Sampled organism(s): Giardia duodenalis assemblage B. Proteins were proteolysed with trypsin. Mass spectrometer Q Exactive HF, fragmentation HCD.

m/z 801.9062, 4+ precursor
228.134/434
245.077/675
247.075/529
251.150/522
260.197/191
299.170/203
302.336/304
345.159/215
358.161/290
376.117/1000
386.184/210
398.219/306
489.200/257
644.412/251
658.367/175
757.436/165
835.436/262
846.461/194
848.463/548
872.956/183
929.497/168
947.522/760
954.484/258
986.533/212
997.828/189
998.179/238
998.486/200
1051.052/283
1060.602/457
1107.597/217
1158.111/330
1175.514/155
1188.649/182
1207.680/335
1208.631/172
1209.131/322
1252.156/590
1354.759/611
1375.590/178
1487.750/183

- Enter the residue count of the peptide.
  28 residues long.

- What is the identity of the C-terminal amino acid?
  It is lysine (K).

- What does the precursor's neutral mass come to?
  M = (m/z − 1.00728) × 4 = 3203.596 Da.

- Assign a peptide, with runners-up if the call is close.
  NVMDELSTTLENLKENNAQLTSDRDILK
P(correct): 99%
Also possible: none in contention

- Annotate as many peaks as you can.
  260.20,y2
345.16,b3
358.16,internal-DEL
376.12,internal-MDE
489.20,internal-MDEL
644.41,y5
846.46,y7
872.96,y15^2
929.50,y16^2
947.52,y8
986.53,y17^2
997.83,y26^3
1051.05,y18^2
1060.60,y9
1107.60,y19^2
1158.11,y20^2
1188.65,y10
1208.63,y21^2
1209.13,y21^2 iso1
1252.16,y22^2
1487.75,y26-17^2

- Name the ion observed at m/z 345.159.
  m/z 345.159 represents b3, namely the first 3 residues (NVM), charge 1+.

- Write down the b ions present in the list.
  b3.

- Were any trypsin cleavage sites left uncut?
  Missed cleavage count: 2; located after K14 and R24.